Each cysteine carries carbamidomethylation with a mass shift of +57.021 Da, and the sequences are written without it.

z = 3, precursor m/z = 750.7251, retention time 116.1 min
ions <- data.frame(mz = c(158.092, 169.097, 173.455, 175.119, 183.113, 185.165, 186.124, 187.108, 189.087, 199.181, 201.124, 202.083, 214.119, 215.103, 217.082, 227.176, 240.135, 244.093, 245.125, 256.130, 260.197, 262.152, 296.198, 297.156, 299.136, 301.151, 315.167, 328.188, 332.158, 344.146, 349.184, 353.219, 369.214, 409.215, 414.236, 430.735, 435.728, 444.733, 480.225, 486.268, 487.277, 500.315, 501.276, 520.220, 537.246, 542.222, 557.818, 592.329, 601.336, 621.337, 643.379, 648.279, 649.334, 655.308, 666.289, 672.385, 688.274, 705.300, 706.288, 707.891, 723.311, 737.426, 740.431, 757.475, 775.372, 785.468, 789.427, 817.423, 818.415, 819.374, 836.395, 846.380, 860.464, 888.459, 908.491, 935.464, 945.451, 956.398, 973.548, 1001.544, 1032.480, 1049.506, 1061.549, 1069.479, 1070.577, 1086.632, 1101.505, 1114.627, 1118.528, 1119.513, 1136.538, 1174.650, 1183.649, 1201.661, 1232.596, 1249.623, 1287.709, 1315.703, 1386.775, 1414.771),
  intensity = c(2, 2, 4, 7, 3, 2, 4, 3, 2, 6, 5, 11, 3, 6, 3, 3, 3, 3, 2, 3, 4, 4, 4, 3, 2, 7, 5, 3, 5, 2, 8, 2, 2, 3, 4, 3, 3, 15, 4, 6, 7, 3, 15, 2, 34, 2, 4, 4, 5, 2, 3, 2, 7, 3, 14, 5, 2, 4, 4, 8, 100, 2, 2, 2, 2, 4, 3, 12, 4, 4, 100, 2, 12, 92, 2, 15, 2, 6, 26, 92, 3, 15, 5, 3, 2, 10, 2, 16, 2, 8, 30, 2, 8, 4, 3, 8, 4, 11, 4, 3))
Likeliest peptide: SELRYPAAIISNVLGEGMSSR (99%)
Molecular formula: C96H160N28O32S
Mass error: +2.7 ppm
Matched intensity: 89%
Bonds covered: 17 of 20
Source protein: Peptidase M16 inactive domain protein (HMPREF0397_0164, D5RAC9)
Residues: 251-271
Organism: Fusobacterium nucleatum
Order not fixed by the main ion series: S1-E2, L3-R4, P6-A7
Assigned peaks: y1-NH3 = 158.092; internal-PA = 169.097; y1 = 175.119; internal-IS-H2O = 183.113; internal-NV-CO = 186.124; a2 = 189.087; internal-II-CO = 199.181; internal-IS = 201.124; internal-SN = 202.083; internal-NV = 214.119; b2 = 217.082; internal-II = 227.176; internal-PAA = 240.135; internal-GEG = 244.093; y2-NH3 = 245.125; y2 = 262.152; internal-ISN-H2O = 297.156; internal-SNV = 301.151; internal-ISN = 315.167; y3-NH3 = 332.158; y3 = 349.184; internal-PAAI = 353.219; b7^2 = 409.215; internal-ISNV = 414.236; b8-H2O^2 = 435.728; b8^2 = 444.733; y4 = 480.225; b4 = 486.268; b9^2 = 501.276; y5-NH3 = 520.220; y5 = 537.246; b10^2 = 557.818; b11-H2O^2 = 592.329; b11^2 = 601.336; a5 = 621.337; y6-H2O = 648.279; b5 = 649.334; y6 = 666.289; y7-H2O = 705.300; y7-NH3 = 706.288; b13^2 = 707.891; y7 = 723.311; a7 = 789.427; b7 = 817.423; y8-NH3 = 819.374; y8 = 836.395; a8 = 860.464; b8 = 888.459; y9 = 935.464; a9 = 973.548; b9 = 1001.544; y10-NH3 = 1032.480; y10 = 1049.506; a10 = 1086.632; b10 = 1114.627; y11-H2O = 1118.528; y11-NH3 = 1119.513; y11 = 1136.538; b11-H2O = 1183.649; b11 = 1201.661; y12-NH3 = 1232.596; y12 = 1249.623; a12 = 1287.709; b12 = 1315.703; a13 = 1386.775; b13 = 1414.771

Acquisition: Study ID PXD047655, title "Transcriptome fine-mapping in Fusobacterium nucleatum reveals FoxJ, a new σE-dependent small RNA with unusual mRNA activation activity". The sample originates from Fusobacterium nucleatum subsp. nucleatum ATCC 23726. Recorded for this sample: strain: ATCC 23726; material: cells; genome: NZ_CP028109.1. Protein digestion was performed with trypsin. Acquisition details: instrument Orbitrap Fusion, fragmentation HCD.